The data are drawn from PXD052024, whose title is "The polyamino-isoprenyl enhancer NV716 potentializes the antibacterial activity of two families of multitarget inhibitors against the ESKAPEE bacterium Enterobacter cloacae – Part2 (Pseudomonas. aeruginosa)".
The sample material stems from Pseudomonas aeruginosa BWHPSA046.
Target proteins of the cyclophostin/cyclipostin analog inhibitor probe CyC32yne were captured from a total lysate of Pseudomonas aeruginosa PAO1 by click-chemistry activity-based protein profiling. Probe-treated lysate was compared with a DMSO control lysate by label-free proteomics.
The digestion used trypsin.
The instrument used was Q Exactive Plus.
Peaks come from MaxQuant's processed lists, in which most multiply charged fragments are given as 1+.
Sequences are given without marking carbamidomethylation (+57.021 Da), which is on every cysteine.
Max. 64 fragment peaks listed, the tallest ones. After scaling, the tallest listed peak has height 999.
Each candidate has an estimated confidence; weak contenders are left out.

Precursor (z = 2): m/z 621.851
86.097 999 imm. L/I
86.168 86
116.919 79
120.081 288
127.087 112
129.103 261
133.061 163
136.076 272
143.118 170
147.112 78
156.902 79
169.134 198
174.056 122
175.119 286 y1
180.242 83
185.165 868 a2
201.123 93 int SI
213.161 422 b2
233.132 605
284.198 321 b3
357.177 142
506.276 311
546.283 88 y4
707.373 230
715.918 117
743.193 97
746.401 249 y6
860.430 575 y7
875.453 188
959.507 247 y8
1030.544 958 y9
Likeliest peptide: LVAVNSINWAR
Conf.: 99%
Matched intensity: 58%
Cleavages seen: 6 of 10
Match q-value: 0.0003